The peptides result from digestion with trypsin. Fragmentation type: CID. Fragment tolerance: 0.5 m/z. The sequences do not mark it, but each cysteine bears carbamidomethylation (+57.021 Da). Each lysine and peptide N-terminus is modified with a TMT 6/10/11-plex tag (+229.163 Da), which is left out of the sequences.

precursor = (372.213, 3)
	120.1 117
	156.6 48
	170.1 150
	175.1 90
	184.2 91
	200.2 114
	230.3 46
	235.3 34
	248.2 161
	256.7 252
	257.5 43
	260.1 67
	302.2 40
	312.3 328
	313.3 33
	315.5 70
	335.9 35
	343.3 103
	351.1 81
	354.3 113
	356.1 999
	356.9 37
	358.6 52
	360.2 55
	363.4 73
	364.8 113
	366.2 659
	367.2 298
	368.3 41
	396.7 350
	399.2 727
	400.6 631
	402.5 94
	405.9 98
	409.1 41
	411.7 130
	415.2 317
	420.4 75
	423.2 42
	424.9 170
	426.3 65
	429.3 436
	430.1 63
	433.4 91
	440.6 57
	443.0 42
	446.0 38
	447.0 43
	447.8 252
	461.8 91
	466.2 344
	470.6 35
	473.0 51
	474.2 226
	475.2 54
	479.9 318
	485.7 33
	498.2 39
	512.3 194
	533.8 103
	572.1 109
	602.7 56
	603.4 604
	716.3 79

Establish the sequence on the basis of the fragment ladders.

At charge 3+, a precursor m/z of 372.213 gives a neutral mass of 1113.617 Da.

y ladder from the C-terminus, baseline water + proton = 19.018:
y1 175.1: +156.1 = R
y2 312.3: +137.2 = H
y3 399.2: +86.9 = S
y4 512.3: +113.1 = L/I
MH+ - last y ion: 602.3 = a gap, left open

Reading from the N-terminal end, the b series starts at a proton (1.007):
b1 343.3: +342.3 = L/I with the terminal +229.16
b2 474.2: +130.9 = M
b3 603.4: +129.2 = E
b4 716.3: +112.9 = L/I
Remainder from the last b ion to MH+ minus water: 380.3 = a gap, left open

The matched peptide reads LMELSHR and has a calculated mass of 1113.617 Da. The steps do not tell L from I, so the letters chosen there are not shown by the ladders.

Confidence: high, 99%
Peak annotations:
mz,ion
399.2,y3
366.2,precursor-H2O 3+
603.4,b3
312.3,y2
256.7,y4 2+
474.2,b2
512.3,y4
200.2,y3 2+
343.3,b1
402.5,b5 2+
461.8,b6-H2O 2+
175.1,y1
716.3,b4
475.2,b2 isotope